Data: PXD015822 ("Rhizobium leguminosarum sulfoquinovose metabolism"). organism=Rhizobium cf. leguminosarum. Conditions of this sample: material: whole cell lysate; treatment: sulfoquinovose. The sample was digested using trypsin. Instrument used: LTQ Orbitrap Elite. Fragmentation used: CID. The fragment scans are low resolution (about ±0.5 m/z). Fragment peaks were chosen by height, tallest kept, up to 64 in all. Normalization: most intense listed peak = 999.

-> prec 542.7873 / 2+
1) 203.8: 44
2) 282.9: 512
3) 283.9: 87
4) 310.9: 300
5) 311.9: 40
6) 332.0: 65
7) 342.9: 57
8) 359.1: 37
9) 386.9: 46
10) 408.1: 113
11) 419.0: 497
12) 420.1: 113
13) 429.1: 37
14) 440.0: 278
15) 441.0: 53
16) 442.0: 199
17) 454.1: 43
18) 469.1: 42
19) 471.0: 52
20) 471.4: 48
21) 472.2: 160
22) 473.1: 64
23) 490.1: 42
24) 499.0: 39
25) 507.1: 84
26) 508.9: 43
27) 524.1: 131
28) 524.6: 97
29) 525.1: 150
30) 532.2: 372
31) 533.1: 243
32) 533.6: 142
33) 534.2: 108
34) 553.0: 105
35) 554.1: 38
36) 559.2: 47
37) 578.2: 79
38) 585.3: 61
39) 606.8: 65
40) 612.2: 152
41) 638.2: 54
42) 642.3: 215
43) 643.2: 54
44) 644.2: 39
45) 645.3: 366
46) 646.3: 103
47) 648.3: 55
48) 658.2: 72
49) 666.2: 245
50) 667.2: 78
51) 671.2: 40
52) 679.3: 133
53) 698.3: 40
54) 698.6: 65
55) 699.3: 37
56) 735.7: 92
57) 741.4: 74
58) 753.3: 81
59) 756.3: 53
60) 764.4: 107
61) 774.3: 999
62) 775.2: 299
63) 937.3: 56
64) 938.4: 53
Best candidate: FYELLSQGK (high, 99%)
Chemical formula: C51H77N11O15; Calculated monoisotopic mass: 1083.5601 Da; Precursor error: -0.0 ppm; Cleavages seen: 6 of 8; Neutral mass: 1083.560 Da; Residues whose order the peaks leave open: Q7-K9
Assigned peaks: a2 at 282.9, b2 at 310.9, y3 at 332.0, y4 at 419.0, y4 isotope at 420.1, b3 at 440.0, b3 isotope at 441.0, y8++ at 469.1, a4 at 525.1, y5 at 532.2, parent-H2O++ at 533.6, b4 at 553.0, b4 isotope at 554.1, a5 at 638.2, y6 at 645.3, y6 isotope at 646.3, b5 at 666.2, b5 isotope at 667.2, b6 at 753.3, y7-H2O at 756.3, y7 at 774.3, y7 isotope at 775.2, y8 at 937.3